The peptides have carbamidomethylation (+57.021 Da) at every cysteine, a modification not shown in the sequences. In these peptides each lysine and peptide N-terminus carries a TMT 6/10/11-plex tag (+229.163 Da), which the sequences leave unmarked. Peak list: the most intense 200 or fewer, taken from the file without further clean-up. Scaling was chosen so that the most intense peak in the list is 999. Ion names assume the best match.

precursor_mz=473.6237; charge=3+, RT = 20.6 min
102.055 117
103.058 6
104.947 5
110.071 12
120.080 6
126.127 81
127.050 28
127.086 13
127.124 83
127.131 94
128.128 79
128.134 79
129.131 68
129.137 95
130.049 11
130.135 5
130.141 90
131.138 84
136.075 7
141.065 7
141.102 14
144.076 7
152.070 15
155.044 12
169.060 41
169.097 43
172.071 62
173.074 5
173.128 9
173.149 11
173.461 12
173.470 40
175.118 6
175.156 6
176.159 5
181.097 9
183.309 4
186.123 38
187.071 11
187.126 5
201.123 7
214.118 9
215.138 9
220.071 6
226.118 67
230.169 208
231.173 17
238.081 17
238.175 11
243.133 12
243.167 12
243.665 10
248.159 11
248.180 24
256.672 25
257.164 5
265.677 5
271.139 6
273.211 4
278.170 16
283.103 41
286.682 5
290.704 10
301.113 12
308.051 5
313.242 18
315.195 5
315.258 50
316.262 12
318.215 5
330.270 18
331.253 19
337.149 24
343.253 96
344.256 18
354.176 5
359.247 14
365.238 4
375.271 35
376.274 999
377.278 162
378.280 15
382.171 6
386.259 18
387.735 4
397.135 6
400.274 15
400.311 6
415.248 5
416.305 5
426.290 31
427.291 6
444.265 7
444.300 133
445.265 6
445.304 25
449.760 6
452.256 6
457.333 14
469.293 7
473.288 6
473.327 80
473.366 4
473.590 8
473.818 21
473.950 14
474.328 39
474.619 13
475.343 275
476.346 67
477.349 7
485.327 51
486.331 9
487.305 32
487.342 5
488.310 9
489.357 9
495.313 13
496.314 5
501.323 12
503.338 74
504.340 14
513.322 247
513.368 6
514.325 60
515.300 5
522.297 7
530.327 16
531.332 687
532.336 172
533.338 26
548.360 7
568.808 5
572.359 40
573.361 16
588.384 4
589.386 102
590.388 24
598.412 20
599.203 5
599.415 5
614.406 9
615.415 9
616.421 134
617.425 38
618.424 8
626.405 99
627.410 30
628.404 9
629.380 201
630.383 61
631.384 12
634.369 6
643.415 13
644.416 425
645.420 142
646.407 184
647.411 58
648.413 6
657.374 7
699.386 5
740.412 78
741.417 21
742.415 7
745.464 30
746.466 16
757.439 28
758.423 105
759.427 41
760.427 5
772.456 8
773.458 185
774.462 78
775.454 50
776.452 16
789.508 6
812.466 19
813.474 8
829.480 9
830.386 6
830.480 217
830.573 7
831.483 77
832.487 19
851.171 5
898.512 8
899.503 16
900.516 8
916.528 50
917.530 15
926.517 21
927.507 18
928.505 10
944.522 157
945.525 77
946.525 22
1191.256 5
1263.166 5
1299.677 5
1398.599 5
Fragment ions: 376.274 (y1+) | 475.343 (y2+) | 238.175 (y2++) | 589.386 (y3+) | 646.407 (y4+) | 775.454 (y5+) | 343.253 (b1+) | 444.300 (b2+) | 531.332 (b3+) | 644.416 (b4+) | 773.458 (b5+) | 830.480 (b6+) | 944.522 (b7+) | 359.247 (y1-NH3+) | 457.333 (y2-H2O+) | 572.359 (y3-NH3+) | 286.682 (y3-NH3++) | 629.380 (y4-NH3+) | 315.195 (y4-NH3++) | 757.439 (y5-H2O+) | 758.423 (y5-NH3+) | 426.290 (b2-H2O+) | 513.322 (b3-H2O+) | 626.405 (b4-H2O+) | 812.466 (b6-H2O+) | 926.517 (b7-H2O+) | 315.258 (a1+) | 416.305 (a2+) | 503.338 (a3+) | 616.421 (a4+) | 745.464 (a5+) | 916.528 (a7+) | 144.076 (internal GN-CO) | 169.060 (internal EG-H2O) | 172.071 (internal GN) | 173.128 (internal SL-CO) | 186.123 (internal NV-CO) | 187.071 (internal EG) | 201.123 (internal SL) | 214.118 (internal NV) | 215.138 (internal LE-CO) | 243.133 (internal LE) | 271.139 (internal GNV) | 283.103 (internal EGN-H2O) | 301.113 (internal EGN) | 102.055 (E immonium) | 230.169 (tag ion) | 126.127 (reporter ion) | 127.124 (reporter ion) | 127.131 (reporter ion) | 128.128 (reporter ion) | 128.134 (reporter ion) | 129.131 (reporter ion) | 129.137 (reporter ion) | 130.135 (reporter ion) | 130.141 (reporter ion) | 131.138 (reporter ion) | 103.058 (E immonium isotope) | 173.074 (internal GN isotope) | 187.126 (internal NV-CO isotope) | 231.173 (tag ion isotope) | 316.262 (a1+ isotope) | 344.256 (b1+ isotope) | 377.278 (y1+ isotope) | 378.280 (y1+ 2nd isotope) | 427.291 (b2-H2O+ isotope) | 445.304 (b2+ isotope) | 476.346 (y2+ isotope) | 477.349 (y2+ 2nd isotope) | 504.340 (a3+ isotope) | 514.325 (b3-H2O+ isotope) | 532.336 (b3+ isotope) | 533.338 (b3+ 2nd isotope) | 573.361 (y3-NH3+ isotope) | 590.388 (y3+ isotope) | 617.425 (a4+ isotope) | 618.424 (a4+ 2nd isotope) | 627.410 (b4-H2O+ isotope) | 630.383 (y4-NH3+ isotope) | 631.384 (y4-NH3+ 2nd isotope) | 645.420 (b4+ isotope) | 647.411 (y4+ isotope) | 648.413 (y4+ 2nd isotope) | 746.466 (a5+ isotope) | 759.427 (y5-NH3+ isotope) | 760.427 (y5-NH3+ 2nd isotope) | 774.462 (b5+ isotope) | 776.452 (y5+ isotope) | 813.474 (b6-H2O+ isotope) | 831.483 (b6+ isotope) | 832.487 (b6+ 2nd isotope) | 917.530 (a7+ isotope) | 945.525 (b7+ isotope) | 946.525 (b7+ 2nd isotope)
What it could be:
1. ITSLEGNVK | high, 99%
PTMs: only the fixed ones
Monoisotopic mass: 1417.8546 Da
Precursor mass error: -3.8 ppm
Explained intensity: 84%
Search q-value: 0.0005
From protein: Exo-beta-1,3-glucanase-like protein (CTHT_0043120, G0SAQ5)
Observed mass: 1417.849 Da
Order not shown by the fragments: none

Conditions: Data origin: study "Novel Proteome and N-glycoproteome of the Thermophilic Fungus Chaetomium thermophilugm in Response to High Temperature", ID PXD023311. Sample organism: Thermochaetoides thermophila. The sample: strain: CGMCC 3.17990; material: mycelium; medium: CCM medium; time: 3 days growth; temperature: 30, 50 and 55 °C mixed in one TMT set; fraction: 8. Enzyme: trypsin. Instrument = Q Exactive Plus; fragmentation = HCD.